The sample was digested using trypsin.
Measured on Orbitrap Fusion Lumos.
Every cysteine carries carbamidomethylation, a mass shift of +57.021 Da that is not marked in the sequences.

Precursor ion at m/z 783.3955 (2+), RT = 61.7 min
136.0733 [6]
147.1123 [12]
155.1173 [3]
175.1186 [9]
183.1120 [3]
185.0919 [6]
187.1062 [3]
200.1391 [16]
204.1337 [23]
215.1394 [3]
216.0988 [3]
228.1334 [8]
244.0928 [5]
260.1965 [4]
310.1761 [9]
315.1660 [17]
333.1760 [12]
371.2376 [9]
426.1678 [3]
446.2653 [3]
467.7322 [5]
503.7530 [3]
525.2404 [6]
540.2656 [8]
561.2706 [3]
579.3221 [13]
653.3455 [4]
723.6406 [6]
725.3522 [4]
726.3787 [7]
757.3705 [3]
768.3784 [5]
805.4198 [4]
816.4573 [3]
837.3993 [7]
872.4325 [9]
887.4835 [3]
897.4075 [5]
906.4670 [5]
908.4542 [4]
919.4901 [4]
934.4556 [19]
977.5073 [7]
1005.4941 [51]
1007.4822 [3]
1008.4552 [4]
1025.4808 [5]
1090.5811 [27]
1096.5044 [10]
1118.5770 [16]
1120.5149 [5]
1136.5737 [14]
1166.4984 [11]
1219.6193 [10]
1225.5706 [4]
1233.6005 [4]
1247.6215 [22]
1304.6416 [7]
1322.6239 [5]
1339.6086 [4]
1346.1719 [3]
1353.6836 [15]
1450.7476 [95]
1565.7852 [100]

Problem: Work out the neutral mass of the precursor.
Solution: The value is 1564.776 Da, the product of (m/z − 1.00728) and 2.

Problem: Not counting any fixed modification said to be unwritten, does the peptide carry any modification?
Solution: No, none to report.

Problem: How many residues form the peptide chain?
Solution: Peptide length = 14 residues.

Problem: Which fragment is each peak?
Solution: y1 +K 147.1123, y2 +G 204.1337, y3 +E 333.1760, y8 872.4325, y12 1353.6836, y13 +P 1450.7476, b5 579.3221, b9^2 525.2404, b10 +A 1120.5149, b11 +I 1233.6005, y2-NH3 187.1062, y3-H2O 315.1660, y7-H2O 757.3705, a2 185.0919, int PEEAI 540.2656

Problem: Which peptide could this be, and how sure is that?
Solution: DPPIRDPEEAIEGK
Conf.: 0.99

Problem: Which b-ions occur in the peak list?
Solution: b5, b9, b10 and b11.

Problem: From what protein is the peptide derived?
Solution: NADH dehydrogenase [ubiquinone] iron-sulfur protein 4, mitochondrial (g.10313, A0A1B6GVE2, Cuerna arida), residues 52 to 65.

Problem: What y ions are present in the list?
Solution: y1, y2, y3, y8, y12 and y13.